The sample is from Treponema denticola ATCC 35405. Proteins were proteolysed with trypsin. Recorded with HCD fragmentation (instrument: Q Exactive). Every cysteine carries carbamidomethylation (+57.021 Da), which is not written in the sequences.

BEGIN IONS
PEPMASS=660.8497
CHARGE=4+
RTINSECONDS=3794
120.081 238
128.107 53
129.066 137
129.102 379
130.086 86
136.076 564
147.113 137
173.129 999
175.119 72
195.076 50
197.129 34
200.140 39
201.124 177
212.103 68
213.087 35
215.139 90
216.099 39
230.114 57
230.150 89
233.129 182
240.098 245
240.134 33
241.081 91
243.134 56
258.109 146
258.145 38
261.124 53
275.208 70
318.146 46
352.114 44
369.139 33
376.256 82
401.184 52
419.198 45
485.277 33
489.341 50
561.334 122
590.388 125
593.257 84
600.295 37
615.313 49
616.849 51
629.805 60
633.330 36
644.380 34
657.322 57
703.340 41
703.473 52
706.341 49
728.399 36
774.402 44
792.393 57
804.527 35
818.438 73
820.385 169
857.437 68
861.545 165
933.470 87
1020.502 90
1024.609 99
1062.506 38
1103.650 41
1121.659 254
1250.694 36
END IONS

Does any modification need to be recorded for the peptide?
None to report.

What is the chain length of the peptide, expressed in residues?
24 residues long.

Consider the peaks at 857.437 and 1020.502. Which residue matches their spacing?
Taking the difference yields 163.065, in agreement with tyrosine (Y), residue mass 163.063.

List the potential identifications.
SLGGLKEDGYIEQEPYGTITLTKK (0.99)

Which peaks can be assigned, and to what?
y1-H2O 129.102 | y1-NH3 130.086 | imm. Y 136.076 | y1 147.113 | a2 173.129 | internal TI-H2O 197.129 | b2 201.124 | internal TI 215.139 | internal EQ-CO 230.114 | a3 230.150 | internal PY-CO 233.129 | internal EQ-H2O 240.098 | b3-H2O 240.134 | internal IE 243.134 | internal EQ 258.109 | b3 258.145 | internal PY 261.124 | y2 275.208 | internal PYG 318.146 | y3 376.256 | y4 489.341 | y10^2 561.334 | y5 590.388 | y11-H2O^2 616.849 | y6 703.473 | y7 804.527 | b9 857.437 | y8 861.545 | b10 1020.502 | y9 1024.609 | y10-H2O 1103.650 | y10 1121.659 | y11 1250.694

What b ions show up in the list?
b2, b3, b9 and b10.

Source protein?
Transcriptional regulator MntR (TDE_0114, Q73RH4), residues 51 to 74.

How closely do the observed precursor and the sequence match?
The computed m/z is 660.8496; the error is therefore +0.1 ppm.